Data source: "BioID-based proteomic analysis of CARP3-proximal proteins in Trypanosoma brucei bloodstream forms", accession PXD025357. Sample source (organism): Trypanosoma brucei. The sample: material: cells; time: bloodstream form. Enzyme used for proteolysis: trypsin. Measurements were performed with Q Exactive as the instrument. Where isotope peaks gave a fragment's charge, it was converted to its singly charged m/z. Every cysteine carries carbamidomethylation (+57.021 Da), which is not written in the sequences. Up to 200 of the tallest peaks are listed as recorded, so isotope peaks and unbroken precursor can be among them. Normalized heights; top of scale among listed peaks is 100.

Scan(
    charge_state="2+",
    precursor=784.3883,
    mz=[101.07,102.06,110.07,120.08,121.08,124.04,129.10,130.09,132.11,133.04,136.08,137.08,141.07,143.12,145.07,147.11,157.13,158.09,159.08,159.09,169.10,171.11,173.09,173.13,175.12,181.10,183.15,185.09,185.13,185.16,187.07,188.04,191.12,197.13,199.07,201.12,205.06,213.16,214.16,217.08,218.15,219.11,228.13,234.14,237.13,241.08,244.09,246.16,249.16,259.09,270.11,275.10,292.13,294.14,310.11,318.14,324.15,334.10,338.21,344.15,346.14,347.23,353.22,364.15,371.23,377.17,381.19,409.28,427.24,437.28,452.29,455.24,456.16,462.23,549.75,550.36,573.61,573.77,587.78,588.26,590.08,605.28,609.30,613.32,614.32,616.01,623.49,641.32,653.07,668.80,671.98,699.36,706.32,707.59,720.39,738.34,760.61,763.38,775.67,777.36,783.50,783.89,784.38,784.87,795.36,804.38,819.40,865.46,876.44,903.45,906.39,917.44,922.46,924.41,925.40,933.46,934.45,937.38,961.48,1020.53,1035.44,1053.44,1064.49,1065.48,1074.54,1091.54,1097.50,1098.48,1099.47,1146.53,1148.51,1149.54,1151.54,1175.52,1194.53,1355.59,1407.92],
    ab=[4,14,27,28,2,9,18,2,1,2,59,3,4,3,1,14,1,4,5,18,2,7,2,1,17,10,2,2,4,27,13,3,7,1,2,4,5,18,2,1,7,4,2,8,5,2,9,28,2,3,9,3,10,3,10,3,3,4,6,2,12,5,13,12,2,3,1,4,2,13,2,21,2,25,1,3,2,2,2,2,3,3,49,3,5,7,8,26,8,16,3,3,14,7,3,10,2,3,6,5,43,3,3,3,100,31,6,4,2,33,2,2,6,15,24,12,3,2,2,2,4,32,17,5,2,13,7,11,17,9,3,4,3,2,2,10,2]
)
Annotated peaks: y1 +K at 147.11 | y3 +DD at 377.17 | y5 +DI at 605.28 | y6 +T at 706.32 | y8 +NI at 933.46 | y9 +M at 1064.49 | b2 +VI at 213.16 | y1-H2O at 129.10 | y1-NH3 at 130.09 | y5-NH3 at 588.26 | y10-NH3 at 1175.52 | a2 at 185.16 | immonium Q at 101.07 | immonium Y at 136.08 | immonium Y isotope at 137.08 | b2 isotope at 214.16
What it could be:
  VIYQMNITDIDDK, probability 0.99
Modified residues: none
Formula: C68H110N16O24S
Theoretical neutral mass: 1566.7600 Da
Bonds covered: 7 of 12
From protein: cysteine--tRNA ligase (Tb06.3A7.350, Q585F2)
Protein positions: 98-110
Residues whose order the peaks leave open: V1-I2, Y3-Q4, N6-I7, D9-I10